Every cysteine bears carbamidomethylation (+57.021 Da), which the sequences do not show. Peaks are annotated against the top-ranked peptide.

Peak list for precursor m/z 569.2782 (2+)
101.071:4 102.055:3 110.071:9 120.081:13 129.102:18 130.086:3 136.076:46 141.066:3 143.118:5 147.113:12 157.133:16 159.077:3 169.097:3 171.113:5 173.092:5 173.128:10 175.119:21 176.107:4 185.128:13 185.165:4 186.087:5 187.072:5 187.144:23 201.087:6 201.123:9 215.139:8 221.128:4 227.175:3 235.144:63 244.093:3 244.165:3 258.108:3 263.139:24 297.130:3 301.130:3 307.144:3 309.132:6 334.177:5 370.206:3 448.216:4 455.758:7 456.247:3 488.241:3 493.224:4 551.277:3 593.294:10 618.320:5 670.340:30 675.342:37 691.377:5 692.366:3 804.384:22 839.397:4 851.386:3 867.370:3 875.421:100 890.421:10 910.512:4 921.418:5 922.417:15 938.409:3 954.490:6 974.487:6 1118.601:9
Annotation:
m/z 875.42: y9
m/z 235.14: a2
m/z 136.08: imm(Y)
m/z 675.34: y7
m/z 263.14: b2
m/z 187.14: LT-CO internal
m/z 804.38: y8
m/z 175.12: y1
m/z 215.14: LT internal
m/z 974.49: y10
m/z 201.09: AE internal
m/z 143.12: VA-CO internal
m/z 334.18: b3
m/z 618.32: y6
m/z 187.07: EG internal
m/z 171.11: VA internal
m/z 173.09: AE-CO internal
m/z 448.22: y4
m/z 141.07: TG-H2O internal
m/z 102.06: imm(E)
m/z 244.09: EGG internal
m/z 159.08: TG internal
m/z 258.11: AEG internal
Peptide: YVAEGGLTGDR (99%)
Mods: none | Elemental formula: C48H76N14O18 | Mass error: -3.8 ppm | Explained intensity: 59% | Stretches of unproven order: G6-L7, T8-D10

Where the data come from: In terms of species, the sample is from Nicotiana benthamiana. Experimental condition: material: leaf nuclear fractions and isolated Cajal bodies; extract: fluorescence-activated sorted nuclei and particles, crosslink reversed; method: label-free, Orbitrap Exploris 480, top20 HCD; pooled peak list. The enzyme used for digestion was trypsin. The peak lists were processed by MaxQuant, which moves fragments of known charge to their 1+ m/z.